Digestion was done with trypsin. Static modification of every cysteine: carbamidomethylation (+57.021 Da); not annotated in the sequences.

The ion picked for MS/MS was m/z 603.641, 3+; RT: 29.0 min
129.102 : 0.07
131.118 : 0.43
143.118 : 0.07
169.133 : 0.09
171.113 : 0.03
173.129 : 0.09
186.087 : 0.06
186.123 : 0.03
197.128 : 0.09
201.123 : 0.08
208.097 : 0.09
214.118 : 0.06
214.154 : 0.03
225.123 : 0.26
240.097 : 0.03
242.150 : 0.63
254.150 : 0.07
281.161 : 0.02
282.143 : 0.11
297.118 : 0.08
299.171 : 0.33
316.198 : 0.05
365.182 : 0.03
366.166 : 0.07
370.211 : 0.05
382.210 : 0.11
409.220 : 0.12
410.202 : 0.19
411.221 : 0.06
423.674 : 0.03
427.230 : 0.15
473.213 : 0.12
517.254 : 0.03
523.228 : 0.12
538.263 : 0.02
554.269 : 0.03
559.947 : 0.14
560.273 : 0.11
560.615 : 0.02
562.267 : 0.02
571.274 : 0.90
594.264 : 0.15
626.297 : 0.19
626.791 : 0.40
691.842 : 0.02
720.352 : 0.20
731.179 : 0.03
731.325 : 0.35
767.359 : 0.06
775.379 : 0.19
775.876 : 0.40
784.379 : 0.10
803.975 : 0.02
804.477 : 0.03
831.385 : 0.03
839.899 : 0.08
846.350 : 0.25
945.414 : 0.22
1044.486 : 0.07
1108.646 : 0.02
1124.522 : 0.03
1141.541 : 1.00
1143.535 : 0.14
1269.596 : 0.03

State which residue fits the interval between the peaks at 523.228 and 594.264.
The gap equals 71.036 and corresponds to alanine (A), which has a residue mass of 71.037.

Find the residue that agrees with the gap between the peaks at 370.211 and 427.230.
Peak-to-peak difference 57.019; matches glycine (G), residue mass 57.021.

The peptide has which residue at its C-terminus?
Arginine (R).

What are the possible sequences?
#1 LQQGLQPVVDHATCSR: 99%

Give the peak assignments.
| m/z | ion |
|---|---|
| 143.118 | int. GL-CO |
| 169.133 | int. PV-CO |
| 171.113 | int. GL |
| 186.087 | int. QG |
| 197.128 | int. PV |
| 214.154 | a2 |
| 225.123 | b2-NH3 |
| 242.150 | b2 |
| 299.171 | int. QGL |
| 366.166 | y6^2 |
| 370.211 | b3 |
| 409.220 | b4-H2O |
| 410.202 | b4-NH3 |
| 411.221 | int. PVVD |
| 423.674 | y7^2 |
| 427.230 | b4 |
| 473.213 | y8^2 |
| 523.228 | y4 |
| 562.267 | y10-H2O^2 |
| 571.274 | y10^2 |
| 594.264 | y5 |
| 626.297 | y11-H2O^2 |
| 626.791 | y11-NH3^2 |
| 691.842 | y12^2 |
| 720.352 | y13^2 |
| 731.325 | y6 |
| 775.379 | y14-H2O^2 |
| 775.876 | y14-NH3^2 |
| 784.379 | y14^2 |
| 839.899 | y15-NH3^2 |
| 846.350 | y7 |
| 945.414 | y8 |
| 1044.486 | y9 |
| 1124.522 | y10-NH3 |
| 1141.541 | y10 |
| 1269.596 | y11 |

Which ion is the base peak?
The signal at m/z 1141.541 is annotated y10: the last 10 residues (PVVDHATCSR), charge 1+.

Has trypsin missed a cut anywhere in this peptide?
Count: 0.